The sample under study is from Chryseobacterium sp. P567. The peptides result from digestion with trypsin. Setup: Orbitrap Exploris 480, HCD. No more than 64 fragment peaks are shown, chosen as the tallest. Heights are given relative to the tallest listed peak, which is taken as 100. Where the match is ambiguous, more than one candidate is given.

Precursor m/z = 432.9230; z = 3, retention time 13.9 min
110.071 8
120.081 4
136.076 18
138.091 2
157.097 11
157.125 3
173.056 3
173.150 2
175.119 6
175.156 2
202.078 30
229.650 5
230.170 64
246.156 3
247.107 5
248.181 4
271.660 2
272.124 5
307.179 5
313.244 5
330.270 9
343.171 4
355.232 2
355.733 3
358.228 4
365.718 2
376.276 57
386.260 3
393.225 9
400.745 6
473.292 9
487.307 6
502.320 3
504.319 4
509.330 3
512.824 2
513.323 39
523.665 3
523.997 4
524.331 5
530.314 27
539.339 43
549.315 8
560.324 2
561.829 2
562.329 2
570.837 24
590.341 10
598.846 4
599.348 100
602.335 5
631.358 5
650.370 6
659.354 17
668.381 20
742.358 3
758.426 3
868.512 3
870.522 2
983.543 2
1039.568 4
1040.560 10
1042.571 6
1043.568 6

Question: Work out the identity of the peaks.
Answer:
376.276,y(1)
539.339,y(2)
668.381,y(3)
513.323,y(4) 2+
570.837,y(5) 2+
599.348,y(6) 2+
157.097,b(2)
272.124,b(3)
758.426,b(5)
650.370,y(3)-H2O
504.319,y(4)-H2O 2+
561.829,y(5)-H2O 2+
562.329,y(5)-NH3 2+
590.341,y(6)-H2O 2+
173.056,GD internal
473.292,DK(tmt) internal
487.307,K(tmt)E internal
530.314,GDK(tmt) internal
602.335,DK(tmt)E internal
659.354,GDK(tmt)E internal
136.076,Imm-Y
230.170,cleaved tag

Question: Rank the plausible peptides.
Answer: VGDK(tmt)EYK(tmt)
Match confidence: 99%

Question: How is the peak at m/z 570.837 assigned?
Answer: The m/z 570.837 peak is y(5) 2+, meaning the last 5 residues (DKEYK), charge 2+.

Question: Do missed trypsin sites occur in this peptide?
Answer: Yes; the enzyme missed 1, after K4.

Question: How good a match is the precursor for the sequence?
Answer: That is an error of -1.5 ppm, since the calculated m/z is 432.9236.